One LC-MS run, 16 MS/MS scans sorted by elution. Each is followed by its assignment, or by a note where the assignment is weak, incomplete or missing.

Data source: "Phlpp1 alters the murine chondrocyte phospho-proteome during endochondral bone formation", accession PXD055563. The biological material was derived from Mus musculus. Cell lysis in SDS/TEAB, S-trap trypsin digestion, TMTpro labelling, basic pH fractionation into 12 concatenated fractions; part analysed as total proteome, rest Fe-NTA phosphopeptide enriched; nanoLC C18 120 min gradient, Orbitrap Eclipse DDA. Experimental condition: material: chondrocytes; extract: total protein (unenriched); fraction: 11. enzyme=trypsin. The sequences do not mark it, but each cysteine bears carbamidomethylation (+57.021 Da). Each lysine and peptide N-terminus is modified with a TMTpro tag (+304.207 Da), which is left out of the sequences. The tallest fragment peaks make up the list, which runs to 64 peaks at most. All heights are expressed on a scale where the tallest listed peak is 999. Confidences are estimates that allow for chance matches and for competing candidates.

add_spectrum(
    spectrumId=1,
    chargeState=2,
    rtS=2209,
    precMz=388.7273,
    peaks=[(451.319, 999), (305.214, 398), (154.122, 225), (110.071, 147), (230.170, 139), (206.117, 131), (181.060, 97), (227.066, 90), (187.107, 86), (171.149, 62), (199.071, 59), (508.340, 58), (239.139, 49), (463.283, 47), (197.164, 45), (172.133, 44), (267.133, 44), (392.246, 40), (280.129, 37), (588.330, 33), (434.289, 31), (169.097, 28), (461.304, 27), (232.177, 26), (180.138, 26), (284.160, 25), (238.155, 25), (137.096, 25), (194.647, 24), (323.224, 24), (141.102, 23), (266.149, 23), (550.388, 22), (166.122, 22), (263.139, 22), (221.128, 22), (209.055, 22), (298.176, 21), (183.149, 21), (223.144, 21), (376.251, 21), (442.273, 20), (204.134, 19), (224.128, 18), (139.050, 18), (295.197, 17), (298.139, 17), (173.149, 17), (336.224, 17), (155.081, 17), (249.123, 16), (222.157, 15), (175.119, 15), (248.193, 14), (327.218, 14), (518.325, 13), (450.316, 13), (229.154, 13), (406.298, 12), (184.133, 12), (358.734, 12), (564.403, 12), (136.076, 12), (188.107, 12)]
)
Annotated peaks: no ion series assigned
Top candidate: unknown

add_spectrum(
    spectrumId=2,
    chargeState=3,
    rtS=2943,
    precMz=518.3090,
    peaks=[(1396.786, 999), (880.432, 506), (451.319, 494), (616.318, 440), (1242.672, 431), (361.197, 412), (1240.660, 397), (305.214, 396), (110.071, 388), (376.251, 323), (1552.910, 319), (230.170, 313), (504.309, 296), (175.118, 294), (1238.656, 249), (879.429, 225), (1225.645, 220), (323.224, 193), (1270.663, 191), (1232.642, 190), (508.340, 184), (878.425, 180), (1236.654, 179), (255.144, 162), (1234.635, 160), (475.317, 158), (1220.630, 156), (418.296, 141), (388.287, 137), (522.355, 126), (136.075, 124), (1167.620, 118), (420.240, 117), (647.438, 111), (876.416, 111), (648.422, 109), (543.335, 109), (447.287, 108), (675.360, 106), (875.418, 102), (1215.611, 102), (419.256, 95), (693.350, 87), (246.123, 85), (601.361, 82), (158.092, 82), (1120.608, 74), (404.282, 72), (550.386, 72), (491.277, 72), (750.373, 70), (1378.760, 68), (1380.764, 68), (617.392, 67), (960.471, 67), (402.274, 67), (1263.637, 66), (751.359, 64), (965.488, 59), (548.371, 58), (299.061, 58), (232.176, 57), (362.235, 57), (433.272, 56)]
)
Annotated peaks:
* 451.32 = y1
* 550.39 = y2
* 647.44 = y3
* 402.27 = y4^2
* 418.30 = b1
* 475.32 = b2
* 750.37 = b4
* 1552.91 = precursor
* 305.21 = whole tag
Top candidate: LGCDRPVK, 0.90
Elemental formula: C55[13C]14H119N15[15N]4O18S | Calculated monoisotopic mass: 1551.9052 Da | Explained intensity: 16% | Cleavages seen: 6 of 7 | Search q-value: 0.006 | Species: Mus musculus

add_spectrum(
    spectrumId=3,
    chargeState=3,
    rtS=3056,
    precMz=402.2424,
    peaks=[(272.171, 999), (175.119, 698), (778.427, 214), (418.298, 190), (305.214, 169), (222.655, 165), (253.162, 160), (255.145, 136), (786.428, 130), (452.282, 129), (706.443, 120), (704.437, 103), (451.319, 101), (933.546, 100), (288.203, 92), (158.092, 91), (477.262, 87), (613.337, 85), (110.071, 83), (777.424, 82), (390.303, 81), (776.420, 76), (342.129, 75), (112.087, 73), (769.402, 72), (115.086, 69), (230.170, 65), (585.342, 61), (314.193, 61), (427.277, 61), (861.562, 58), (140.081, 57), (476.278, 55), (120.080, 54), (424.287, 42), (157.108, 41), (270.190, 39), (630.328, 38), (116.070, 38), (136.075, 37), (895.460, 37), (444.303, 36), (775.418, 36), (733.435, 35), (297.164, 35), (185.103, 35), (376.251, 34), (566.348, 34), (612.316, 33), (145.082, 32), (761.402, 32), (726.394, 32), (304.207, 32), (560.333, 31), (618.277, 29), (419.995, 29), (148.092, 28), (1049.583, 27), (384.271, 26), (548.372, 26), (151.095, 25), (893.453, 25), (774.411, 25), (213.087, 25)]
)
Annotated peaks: no ion series assigned
Top candidate: unidentified

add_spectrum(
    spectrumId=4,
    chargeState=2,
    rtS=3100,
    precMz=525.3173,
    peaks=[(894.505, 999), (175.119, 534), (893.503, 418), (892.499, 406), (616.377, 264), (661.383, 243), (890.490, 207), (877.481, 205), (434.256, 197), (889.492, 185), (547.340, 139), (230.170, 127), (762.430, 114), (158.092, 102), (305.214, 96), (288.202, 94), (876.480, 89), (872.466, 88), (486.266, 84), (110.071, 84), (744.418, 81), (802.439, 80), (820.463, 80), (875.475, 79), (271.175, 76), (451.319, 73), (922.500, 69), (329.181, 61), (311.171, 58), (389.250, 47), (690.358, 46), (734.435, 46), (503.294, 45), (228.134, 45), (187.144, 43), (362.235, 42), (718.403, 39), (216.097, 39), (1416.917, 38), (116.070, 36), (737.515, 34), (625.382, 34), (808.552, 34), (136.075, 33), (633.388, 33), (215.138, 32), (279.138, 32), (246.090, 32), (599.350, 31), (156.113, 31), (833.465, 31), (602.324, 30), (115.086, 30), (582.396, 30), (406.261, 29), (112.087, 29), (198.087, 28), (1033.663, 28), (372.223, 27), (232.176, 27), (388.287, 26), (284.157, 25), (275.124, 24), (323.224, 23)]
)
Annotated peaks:
* 175.12 = y1
* 288.20 = y2
* 389.25 = y3
* 503.29 = y5
* 616.38 = y6
* 434.26 = b1
* 547.34 = b2
* 661.38 = b4
* 762.43 = b5
* 158.09 = y1-NH3
* 271.18 = y2-NH3
* 372.22 = y3-NH3
* 486.27 = y5-NH3
* 599.35 = y6-NH3
* 744.42 = b5-H2O
* 406.26 = a1
* 633.39 = a4
* 734.44 = a5
* 198.09 = internal GGT-H2O
* 216.10 = internal GGT
* 228.13 = internal LGG
* 329.18 = internal LGGT
* 112.09 = R-NH3 immonium
* 305.21 = whole tag
Top candidate: ELGGTLR, 0.30

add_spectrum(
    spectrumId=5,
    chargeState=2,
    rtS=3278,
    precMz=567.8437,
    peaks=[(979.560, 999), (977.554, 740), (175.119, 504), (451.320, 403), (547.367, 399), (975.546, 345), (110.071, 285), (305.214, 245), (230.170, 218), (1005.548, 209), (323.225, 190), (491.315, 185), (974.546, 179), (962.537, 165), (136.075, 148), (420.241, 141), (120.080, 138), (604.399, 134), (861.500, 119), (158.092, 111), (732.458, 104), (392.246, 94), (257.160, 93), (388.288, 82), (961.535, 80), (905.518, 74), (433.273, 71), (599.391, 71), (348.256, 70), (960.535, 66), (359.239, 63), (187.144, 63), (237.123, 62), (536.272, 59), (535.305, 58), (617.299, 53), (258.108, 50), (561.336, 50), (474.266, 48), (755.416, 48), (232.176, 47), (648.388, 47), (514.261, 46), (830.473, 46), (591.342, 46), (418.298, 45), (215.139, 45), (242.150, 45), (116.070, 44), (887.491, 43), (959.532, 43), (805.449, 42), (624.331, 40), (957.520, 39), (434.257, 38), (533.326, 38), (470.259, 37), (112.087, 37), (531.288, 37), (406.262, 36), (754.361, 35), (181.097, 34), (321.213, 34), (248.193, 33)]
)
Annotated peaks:
* 175.12 = y1
* 531.29 = y4
* 392.25 = b1
* 491.32 = b2
* 604.40 = b3
* 732.46 = b4
* 861.50 = b5
* 158.09 = y1-NH3
* 257.16 = y2-NH3
* 514.26 = y4-NH3
* 112.09 = R-NH3 immonium
* 305.21 = whole tag
Top candidate: SVIQEVR, 0.80

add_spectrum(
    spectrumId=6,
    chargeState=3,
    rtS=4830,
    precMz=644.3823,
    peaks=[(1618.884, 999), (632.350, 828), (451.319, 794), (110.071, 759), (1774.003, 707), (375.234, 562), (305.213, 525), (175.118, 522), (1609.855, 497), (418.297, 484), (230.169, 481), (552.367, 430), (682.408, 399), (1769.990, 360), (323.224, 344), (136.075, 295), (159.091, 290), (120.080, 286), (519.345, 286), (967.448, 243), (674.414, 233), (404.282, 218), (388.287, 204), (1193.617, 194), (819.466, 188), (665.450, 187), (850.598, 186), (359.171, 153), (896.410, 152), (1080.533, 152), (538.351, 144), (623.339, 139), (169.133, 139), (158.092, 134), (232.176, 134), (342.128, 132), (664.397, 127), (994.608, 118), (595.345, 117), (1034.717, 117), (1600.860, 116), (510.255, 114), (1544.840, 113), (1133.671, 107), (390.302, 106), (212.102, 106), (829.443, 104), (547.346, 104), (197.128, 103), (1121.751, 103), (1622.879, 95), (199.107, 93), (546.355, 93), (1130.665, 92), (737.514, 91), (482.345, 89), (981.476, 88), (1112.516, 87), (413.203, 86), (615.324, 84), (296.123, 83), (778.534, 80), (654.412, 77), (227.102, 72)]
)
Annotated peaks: no ion series assigned
Top candidate: no peptide assigned

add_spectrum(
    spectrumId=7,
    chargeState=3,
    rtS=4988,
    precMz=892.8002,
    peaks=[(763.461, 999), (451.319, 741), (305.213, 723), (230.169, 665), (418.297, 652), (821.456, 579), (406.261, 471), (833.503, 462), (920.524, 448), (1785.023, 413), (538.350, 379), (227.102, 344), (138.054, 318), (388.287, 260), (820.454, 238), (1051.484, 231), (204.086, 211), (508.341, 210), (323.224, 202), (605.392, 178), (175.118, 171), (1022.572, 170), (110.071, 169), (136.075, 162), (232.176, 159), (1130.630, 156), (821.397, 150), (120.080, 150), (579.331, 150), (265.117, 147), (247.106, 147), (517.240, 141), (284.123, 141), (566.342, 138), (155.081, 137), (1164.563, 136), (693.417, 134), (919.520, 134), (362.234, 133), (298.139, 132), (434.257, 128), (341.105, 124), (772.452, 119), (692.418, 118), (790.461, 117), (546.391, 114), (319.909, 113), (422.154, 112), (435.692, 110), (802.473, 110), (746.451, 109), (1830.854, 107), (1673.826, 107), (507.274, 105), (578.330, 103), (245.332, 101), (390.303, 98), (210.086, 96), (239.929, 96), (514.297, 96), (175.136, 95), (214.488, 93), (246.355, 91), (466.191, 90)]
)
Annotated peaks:
* 451.32 = y1
* 566.34 = y2
* 833.50 = y5
* 1130.63 = y8
* 507.27 = b2
* 821.40 = b5
* 1051.48 = b7
* 1164.56 = b8
* 305.21 = whole tag
Top candidate: SDQEGTELPEGVPEAPGIDK, 0.90
Elemental formula: C103[13C]14H188N24[15N]4O42 | Calculated monoisotopic mass: 2675.3787 Da | Explained intensity: 20% | Cleavages seen: 8 of 19 | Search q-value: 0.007 | Species: Mus musculus

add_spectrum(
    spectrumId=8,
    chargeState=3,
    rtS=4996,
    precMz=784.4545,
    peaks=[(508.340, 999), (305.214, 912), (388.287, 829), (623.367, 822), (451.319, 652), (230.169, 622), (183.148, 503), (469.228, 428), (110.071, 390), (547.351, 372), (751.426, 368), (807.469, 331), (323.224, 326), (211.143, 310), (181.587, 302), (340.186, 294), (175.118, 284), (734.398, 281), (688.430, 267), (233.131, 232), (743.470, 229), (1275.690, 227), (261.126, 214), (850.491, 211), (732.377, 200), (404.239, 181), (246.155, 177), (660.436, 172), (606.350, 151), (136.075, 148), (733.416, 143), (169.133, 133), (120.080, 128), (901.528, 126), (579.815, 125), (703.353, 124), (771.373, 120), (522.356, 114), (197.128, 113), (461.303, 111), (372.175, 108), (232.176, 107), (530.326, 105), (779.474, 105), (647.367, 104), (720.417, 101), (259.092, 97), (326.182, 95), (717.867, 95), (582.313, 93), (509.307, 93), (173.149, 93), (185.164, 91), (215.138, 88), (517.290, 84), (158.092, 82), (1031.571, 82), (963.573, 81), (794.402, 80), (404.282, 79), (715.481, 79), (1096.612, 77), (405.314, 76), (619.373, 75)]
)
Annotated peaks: no ion series assigned
Top candidate: not identified

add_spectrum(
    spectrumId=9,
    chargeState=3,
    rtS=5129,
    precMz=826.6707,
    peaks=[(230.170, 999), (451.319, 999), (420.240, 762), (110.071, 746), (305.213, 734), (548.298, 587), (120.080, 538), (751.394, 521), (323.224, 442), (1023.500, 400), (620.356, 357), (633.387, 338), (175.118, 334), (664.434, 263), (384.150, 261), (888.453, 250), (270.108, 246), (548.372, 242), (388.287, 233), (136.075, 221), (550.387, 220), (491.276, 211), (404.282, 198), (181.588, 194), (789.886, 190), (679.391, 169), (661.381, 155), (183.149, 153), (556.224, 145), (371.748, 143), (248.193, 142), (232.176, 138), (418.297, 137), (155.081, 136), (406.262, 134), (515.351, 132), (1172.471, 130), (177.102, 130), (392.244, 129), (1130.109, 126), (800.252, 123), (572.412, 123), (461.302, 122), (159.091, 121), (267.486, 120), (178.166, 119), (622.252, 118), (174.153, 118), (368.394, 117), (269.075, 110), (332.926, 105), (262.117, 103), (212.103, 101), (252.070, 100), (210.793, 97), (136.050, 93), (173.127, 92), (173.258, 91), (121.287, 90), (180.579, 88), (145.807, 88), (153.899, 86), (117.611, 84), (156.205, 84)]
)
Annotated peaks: no ion series assigned
Top candidate: unidentified

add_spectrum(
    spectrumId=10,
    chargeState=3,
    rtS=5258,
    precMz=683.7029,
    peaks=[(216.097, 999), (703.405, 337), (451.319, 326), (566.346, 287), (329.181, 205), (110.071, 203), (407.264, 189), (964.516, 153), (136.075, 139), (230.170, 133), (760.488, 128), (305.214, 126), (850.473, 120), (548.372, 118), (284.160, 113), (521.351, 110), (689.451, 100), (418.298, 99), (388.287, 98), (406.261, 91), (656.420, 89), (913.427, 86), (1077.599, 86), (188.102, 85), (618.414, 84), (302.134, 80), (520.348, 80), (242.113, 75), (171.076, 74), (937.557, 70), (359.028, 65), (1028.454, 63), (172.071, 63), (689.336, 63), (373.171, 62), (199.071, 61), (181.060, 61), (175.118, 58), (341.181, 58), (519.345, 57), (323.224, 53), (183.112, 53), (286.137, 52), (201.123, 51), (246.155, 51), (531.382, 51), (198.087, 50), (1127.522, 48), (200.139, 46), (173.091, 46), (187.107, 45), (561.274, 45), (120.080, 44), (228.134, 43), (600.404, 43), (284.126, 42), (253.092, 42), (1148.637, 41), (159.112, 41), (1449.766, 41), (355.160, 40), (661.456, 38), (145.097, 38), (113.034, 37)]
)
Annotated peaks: no ion series assigned
Top candidate: unidentified

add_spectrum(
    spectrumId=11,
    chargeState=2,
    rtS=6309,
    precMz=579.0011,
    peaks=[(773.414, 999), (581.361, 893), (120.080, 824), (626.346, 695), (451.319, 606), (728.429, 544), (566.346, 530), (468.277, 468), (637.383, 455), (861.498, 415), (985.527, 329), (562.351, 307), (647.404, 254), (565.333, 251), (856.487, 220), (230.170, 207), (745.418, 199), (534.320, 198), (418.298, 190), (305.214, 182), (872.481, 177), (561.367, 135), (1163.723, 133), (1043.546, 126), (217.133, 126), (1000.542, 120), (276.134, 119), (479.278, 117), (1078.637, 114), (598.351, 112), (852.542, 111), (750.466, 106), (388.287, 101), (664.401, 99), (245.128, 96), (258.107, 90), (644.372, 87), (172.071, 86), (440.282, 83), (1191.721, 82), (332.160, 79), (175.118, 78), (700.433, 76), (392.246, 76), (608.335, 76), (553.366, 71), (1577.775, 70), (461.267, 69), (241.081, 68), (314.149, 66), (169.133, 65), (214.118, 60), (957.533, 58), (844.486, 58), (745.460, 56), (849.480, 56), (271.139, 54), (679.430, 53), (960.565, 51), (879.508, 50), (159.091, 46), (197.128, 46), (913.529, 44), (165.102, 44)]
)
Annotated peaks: no ion series assigned
Top candidate: unassigned

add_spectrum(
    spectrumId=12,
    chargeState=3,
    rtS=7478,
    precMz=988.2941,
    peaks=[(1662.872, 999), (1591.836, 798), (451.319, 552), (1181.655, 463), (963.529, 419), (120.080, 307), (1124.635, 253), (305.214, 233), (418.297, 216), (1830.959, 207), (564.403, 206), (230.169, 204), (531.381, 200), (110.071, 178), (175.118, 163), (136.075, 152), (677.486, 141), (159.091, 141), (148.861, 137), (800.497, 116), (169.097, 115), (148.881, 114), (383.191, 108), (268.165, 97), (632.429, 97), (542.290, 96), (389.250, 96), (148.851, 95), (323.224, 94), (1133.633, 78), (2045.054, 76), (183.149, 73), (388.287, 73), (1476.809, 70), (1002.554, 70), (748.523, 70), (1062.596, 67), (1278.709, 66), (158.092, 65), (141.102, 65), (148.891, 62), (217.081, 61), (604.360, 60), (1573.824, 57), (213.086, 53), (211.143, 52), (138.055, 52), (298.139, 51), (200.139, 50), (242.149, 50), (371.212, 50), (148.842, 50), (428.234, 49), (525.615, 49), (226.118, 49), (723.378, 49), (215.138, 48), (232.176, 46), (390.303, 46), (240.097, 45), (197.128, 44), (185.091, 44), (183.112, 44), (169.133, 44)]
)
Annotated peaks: no ion series assigned
Top candidate: none found

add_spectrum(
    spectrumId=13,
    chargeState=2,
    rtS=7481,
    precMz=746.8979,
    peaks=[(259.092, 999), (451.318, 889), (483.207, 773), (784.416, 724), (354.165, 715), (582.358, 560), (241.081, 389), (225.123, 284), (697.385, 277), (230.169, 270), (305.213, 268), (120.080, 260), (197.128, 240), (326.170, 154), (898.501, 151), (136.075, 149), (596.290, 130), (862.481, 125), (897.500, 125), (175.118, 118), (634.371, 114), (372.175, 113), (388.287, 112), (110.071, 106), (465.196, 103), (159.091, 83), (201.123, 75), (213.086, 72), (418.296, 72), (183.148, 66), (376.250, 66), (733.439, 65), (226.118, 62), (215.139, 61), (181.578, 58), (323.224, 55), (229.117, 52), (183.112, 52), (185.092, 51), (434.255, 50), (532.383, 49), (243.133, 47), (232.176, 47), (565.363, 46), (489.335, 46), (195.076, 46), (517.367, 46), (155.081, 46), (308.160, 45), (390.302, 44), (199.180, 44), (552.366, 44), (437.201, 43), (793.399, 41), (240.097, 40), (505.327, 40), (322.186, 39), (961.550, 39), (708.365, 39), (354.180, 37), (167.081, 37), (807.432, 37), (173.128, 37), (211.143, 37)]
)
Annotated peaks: no ion series assigned
Top candidate: no reliable match

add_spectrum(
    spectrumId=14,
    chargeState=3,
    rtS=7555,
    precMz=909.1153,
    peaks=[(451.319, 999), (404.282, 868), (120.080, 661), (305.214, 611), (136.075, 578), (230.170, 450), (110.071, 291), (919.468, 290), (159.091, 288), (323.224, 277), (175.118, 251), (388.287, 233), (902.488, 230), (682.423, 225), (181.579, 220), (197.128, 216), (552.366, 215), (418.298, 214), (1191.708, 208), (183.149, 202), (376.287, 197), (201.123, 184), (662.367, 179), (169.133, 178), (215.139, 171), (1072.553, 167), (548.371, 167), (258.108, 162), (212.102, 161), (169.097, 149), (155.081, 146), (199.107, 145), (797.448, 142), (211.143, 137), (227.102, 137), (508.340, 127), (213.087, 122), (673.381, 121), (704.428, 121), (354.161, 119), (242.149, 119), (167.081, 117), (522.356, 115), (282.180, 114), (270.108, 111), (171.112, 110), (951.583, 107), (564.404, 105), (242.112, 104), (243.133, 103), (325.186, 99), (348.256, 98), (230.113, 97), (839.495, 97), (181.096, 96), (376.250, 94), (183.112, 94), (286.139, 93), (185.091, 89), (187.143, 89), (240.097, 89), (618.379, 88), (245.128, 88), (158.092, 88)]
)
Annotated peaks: no ion series assigned
Top candidate: no peptide assigned

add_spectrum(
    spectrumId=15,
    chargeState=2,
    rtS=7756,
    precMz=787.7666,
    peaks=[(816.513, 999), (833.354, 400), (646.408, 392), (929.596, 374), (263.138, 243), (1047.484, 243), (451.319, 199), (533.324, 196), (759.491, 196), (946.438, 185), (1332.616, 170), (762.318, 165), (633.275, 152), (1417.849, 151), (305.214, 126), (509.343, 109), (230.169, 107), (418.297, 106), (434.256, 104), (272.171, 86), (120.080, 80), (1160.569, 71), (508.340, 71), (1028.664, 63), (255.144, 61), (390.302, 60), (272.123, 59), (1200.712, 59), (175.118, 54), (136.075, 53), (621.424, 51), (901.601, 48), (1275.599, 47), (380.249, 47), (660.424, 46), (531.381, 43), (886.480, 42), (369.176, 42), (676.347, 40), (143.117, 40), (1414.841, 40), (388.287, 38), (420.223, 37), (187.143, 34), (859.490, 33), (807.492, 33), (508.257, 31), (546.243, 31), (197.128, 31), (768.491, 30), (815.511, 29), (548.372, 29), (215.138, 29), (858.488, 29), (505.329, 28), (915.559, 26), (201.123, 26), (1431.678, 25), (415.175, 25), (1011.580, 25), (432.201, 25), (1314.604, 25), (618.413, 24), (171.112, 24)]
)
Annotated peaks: no ion series assigned
Top candidate: unidentified

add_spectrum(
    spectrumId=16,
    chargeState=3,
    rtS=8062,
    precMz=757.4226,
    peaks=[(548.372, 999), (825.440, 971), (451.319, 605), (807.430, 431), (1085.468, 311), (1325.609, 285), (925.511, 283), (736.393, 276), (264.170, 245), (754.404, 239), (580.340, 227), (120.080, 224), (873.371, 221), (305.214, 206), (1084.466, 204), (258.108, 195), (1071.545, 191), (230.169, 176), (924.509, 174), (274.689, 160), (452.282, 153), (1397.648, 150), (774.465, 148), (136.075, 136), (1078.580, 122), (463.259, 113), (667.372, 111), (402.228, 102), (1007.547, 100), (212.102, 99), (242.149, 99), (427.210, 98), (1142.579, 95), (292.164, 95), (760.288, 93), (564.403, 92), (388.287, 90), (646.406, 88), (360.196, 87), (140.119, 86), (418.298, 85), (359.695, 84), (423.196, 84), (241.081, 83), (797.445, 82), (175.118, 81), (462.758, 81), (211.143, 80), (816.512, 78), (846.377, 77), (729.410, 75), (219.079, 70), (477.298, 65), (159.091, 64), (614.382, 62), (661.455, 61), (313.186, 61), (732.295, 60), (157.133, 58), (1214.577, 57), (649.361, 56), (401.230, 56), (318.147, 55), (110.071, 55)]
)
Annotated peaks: no ion series assigned
Top candidate: unidentified